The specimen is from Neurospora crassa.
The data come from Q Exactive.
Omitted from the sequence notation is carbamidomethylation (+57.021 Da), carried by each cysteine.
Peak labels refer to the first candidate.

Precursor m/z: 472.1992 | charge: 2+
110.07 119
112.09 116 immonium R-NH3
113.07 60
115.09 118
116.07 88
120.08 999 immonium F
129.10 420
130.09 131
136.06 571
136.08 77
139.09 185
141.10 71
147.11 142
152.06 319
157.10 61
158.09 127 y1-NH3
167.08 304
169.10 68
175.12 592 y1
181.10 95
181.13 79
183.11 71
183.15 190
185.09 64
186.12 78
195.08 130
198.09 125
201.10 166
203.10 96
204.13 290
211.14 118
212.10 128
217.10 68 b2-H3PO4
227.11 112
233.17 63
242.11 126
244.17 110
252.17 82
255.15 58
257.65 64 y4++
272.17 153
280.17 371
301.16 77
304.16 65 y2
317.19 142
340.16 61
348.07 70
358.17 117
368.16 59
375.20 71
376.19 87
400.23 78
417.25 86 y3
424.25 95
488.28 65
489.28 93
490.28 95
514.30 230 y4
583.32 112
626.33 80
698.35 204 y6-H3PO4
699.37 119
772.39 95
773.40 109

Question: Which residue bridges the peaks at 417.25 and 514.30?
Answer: The gap amounts to 97.05; the matching residue is proline (P) at residue mass 97.05.

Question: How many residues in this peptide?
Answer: It has 7 residues.

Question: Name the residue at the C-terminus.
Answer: That is arginine (R).

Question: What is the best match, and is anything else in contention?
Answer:
1) FS[Phospho]DPIER, probability 99%

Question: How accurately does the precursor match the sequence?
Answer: m/z calculated: 472.1997. Resulting error: -1.0 ppm.

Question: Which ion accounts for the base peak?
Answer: m/z 120.08 is immonium F: the immonium ion of phenylalanine.

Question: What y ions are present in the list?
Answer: y1, y2, y3 and y4.

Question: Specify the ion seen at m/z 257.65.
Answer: m/z 257.65: y4++, the last 4 residues (PIER), charge 2+.